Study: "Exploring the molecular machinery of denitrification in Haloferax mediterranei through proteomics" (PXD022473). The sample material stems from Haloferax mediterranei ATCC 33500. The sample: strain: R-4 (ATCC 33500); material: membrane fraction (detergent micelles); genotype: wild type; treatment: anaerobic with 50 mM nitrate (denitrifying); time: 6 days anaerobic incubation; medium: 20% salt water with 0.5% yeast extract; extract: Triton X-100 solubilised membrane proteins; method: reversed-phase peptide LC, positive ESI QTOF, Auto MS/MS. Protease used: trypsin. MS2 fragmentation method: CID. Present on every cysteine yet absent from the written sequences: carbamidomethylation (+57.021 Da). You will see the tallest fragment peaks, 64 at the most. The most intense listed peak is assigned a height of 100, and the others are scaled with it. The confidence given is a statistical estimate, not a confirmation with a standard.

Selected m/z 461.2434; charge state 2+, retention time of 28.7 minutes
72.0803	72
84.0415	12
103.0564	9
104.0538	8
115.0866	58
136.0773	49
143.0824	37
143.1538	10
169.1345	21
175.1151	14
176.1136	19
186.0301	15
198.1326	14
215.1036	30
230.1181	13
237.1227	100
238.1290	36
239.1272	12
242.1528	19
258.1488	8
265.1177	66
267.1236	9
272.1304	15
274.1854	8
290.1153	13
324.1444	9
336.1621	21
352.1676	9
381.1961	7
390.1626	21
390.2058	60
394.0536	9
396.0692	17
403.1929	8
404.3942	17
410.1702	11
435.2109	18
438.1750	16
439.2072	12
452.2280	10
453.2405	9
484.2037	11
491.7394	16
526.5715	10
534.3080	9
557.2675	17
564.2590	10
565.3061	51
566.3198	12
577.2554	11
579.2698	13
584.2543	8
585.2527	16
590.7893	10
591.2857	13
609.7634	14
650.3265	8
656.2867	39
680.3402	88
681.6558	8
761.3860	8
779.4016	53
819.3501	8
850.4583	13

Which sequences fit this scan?
1. AAVDGYAVR, 0.99

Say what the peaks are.
y2 +VR (274.1854); y5 +GYA (565.3061); y6 +D (680.3402); y7 +V (779.4016); y7^2+ (390.2058); y8 +A (850.4583); b2 +AA (143.0824); b3 +V (242.1528); b6 +DGY (577.2554); y7-18 (761.3860); y7-18^2+ (381.1961); a2 (115.0866); immonium V (72.0803); immonium Y (136.0773)

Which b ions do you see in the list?
b2, b3 and b6.

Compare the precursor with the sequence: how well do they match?
Theory gives m/z 461.2431; the error is then +0.7 ppm.

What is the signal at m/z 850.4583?
The annotation at m/z 850.4583 is y8, which stands for the last 8 residues (AVDGYAVR), charge 1+.